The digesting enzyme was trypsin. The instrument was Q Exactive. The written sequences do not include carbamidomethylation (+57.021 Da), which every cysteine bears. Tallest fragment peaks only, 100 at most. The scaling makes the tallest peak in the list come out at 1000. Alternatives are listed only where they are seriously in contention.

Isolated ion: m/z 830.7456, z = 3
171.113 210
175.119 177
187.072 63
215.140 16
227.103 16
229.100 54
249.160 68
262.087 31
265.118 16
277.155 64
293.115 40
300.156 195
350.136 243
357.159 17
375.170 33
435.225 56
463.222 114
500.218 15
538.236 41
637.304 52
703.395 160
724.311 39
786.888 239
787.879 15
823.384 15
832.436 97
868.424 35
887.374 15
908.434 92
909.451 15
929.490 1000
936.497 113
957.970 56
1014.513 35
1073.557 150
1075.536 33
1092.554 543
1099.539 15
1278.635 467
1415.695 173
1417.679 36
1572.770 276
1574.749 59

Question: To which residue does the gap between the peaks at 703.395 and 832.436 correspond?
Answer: Spacing 129.041 -> glutamate (E), residue mass 129.043.

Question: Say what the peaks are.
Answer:
m/z 175.119: y_1
m/z 703.395: y_6
m/z 832.436: y_7
m/z 929.490: y_8
m/z 1092.554: y_9
m/z 1278.635: y_10
m/z 1415.695: y_11
m/z 908.434: y_15^2
m/z 957.970: y_16^2
m/z 1014.513: y_17^2
m/z 171.113: b_2
m/z 300.156: b_3
m/z 463.222: b_4
m/z 1075.536: b_10
m/z 435.225: a_4
m/z 187.072: internal GE
m/z 227.103: internal PE
m/z 249.160: internal YL-28
m/z 265.118: internal EY-28
m/z 277.155: internal YL
m/z 293.115: internal EY
m/z 350.136: internal GEY

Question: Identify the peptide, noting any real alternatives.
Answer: IGEYLVANSQHWYPEAQVMVR
Probability correct: 0.99

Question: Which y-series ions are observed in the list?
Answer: y1, y6, y7, y8, y9, y10, y11, y15, y16 and y17.

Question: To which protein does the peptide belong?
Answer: Mechanosensitive ion channel protein 9 (MSL9, Q84M97), residues 661 to 681; it is shared, with other genes numbering 3.

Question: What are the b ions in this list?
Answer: b2, b3, b4 and b10.